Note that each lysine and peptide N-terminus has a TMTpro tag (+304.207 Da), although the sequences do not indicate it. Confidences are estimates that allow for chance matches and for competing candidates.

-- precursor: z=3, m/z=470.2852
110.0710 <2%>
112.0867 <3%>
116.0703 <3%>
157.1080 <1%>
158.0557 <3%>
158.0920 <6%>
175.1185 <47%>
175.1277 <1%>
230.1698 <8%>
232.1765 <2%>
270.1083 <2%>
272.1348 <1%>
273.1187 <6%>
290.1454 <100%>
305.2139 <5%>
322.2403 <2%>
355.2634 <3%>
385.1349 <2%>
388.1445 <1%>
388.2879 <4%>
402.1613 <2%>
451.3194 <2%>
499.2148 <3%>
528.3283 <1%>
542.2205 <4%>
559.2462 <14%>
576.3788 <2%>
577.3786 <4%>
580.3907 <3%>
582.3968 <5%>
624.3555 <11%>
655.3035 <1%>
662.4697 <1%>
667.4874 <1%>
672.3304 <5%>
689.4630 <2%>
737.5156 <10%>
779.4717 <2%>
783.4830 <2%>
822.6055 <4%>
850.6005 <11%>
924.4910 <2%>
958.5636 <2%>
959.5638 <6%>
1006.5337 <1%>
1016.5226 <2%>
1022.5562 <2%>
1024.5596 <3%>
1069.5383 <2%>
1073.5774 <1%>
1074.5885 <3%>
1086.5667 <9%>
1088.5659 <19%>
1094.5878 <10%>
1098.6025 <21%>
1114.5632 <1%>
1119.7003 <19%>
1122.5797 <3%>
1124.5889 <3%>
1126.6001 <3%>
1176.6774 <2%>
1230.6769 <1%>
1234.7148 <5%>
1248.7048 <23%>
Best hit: KLPGDDR (very likely)
Calculated monoisotopic mass: 1407.8331 Da
Intensity explained: 56%
Cleavages seen: 4 of 6
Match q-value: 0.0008
Marked peaks:
- y1+, 175.1185
- y2+, 290.1454
- y5+, 559.2462
- y6+, 672.3304
- b1+, 737.5156
- b2+, 850.6005
- b5+, 1119.7003
- y1-H2O+, 157.1080
- y1-NH3+, 158.0920
- y2-H2O+, 272.1348
- y2-NH3+, 273.1187
- y3-NH3+, 388.1445
- y5-NH3+, 542.2205
- y6-NH3+, 655.3035
- a2+, 822.6055
- internal-PGD, 270.1083
- internal-PGDD, 385.1349
- imm. R-NH3, 112.0867
- intact tag, 305.2139

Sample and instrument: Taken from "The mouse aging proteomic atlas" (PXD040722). The specimen is from Mus musculus. The sample: strain: C57BL/6J; genotype: wild type; mixed in run: ages 6, 15, 24 and 30 months. Proteins were digested with trypsin. The peptides were measured on Orbitrap Fusion Lumos.